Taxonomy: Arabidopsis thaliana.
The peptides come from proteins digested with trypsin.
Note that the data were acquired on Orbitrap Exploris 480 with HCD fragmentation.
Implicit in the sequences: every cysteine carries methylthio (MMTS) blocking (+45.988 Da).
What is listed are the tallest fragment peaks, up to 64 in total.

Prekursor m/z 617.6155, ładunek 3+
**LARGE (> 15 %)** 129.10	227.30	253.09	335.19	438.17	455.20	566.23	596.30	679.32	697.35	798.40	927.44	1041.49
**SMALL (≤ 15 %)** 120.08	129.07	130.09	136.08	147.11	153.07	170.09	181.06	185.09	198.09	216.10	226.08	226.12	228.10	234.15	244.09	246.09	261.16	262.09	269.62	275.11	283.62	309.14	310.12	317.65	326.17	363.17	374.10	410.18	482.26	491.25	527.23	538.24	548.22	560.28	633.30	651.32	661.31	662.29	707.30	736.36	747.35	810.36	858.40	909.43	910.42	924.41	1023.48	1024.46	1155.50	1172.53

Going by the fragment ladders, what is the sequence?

For the precursor at m/z 617.6155 in charge state 3+, the neutral mass is 1849.825 Da.

The y series goes from the C-terminus, and its starting value is water plus a proton (19.018):
y1 147.11: +128.09 = K
y2 234.15: +87.04 = S
y3 335.19: +101.04 = T
y4 482.26: +147.07 = F
y5 596.30: +114.04 = N
y6 697.35: +101.05 = T
y7 798.40: +101.05 = T
y8 927.44: +129.04 = E
y9 1041.49: +114.05 = N
y10 1172.53: +131.04 = M
Last y -> MH+ (whole peptide): 678.30 = a gap of unknown composition

Beginning at a proton (1.007), read the b ions from the N-terminus:
b2 253.09: +252.08 = possibly D + H (order not shown)
b3 310.12: +57.03 = G
b4 438.17: +128.05 = Q
b5 566.23: +128.06 = Q
b6 679.32: +113.09 = L/I
b7 810.36: +131.04 = M
b8 924.41: +114.05 = N

Partial sequence: [252.08]GQQLMNETTNFTSK. L stands for leucine or isoleucine, which have the same mass.

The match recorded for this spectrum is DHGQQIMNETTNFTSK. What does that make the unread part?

252.08 = DH (calculated 252.086)
Calculated mass 1849.826 Da; observed 1849.825 Da.

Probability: 99%
Ion assignments: 566.23 -> b5+, 679.32 -> b6+, 798.40 -> y7+, 1041.49 -> y9+, 697.35 -> y6+, 253.09 -> b2+, 438.17 -> b4+, 129.10 -> y1-H2O+, 335.19 -> y3+, 927.44 -> y8+, 596.30 -> y5+, 147.11 -> y1+, 651.32 -> a6+, 234.15 -> y2+, 1024.46 -> y9-NH3+, 482.26 -> y4+, 216.10 -> internal TN, 283.62 -> b5++, 1172.53 -> y10+, 1155.50 -> y10-NH3+, 130.09 -> y1-NH3+, 810.36 -> b7+, 244.09 -> internal NE, 246.09 -> internal MN, 1023.48 -> y9-H2O+, 538.24 -> a5+, 548.22 -> b5-H2O+, 910.42 -> y8-NH3+, 310.12 -> b3+, 909.43 -> y8-H2O+, 662.29 -> b6-NH3+, 120.08 -> immonium F, 198.09 -> internal TN-H2O, 661.31 -> b6-H2O+, 226.08 -> internal NE-H2O, 924.41 -> b8+, 410.18 -> a4+, 275.11 -> b5-NH3++, 527.23 -> b9++, 363.17 -> internal TNF